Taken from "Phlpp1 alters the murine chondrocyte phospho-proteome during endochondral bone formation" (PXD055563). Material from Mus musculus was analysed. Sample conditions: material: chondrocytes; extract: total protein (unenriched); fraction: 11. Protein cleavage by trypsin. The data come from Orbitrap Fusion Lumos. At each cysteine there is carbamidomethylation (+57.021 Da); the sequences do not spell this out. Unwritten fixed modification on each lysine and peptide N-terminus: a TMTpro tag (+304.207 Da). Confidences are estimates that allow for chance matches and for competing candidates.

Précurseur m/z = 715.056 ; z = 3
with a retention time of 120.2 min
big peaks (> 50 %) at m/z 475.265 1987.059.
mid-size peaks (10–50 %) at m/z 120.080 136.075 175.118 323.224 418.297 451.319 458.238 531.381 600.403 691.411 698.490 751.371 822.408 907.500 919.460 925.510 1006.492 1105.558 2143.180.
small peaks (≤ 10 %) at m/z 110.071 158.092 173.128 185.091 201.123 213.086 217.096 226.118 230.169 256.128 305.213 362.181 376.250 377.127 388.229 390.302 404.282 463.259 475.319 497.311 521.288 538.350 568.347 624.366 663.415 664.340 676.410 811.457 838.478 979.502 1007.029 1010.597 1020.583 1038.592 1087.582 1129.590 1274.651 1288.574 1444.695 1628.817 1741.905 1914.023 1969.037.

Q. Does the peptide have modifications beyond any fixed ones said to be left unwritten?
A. None to report.

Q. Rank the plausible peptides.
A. LICFSLVSPASFENVR
Confidence: 99%

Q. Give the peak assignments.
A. {"120.080": "immonium F", "158.092": "y1-NH3", "173.128": "int. SL-CO", "175.118": "y1", "185.091": "int. SP", "201.123": "int. SL", "256.128": "int. SPA", "305.213": "whole tag", "388.229": "y3", "390.302": "a1", "418.297": "b1", "531.381": "b2", "663.415": "a3", "664.340": "y5", "691.411": "b3", "751.371": "y6", "822.408": "y7", "838.478": "b4", "907.500": "b5-H2O", "919.460": "y8", "925.510": "b5", "1006.492": "y9", "1010.597": "a6", "1020.583": "b6-H2O", "1038.592": "b6", "1105.558": "y10", "1969.037": "b15"}

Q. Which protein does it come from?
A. Ras-related C3 botulinum toxin substrate 1 (Rac1, P63001), residues 79 to 94 (not unique: other genes encoding it, 1).

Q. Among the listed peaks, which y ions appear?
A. y1, y3, y5, y6, y7, y8, y9 and y10.

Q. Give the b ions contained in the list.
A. b1, b2, b3, b4, b5, b6 and b15.

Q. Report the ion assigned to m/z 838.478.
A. m/z 838.478: b4, the first 4 residues (LICF), charge 1+.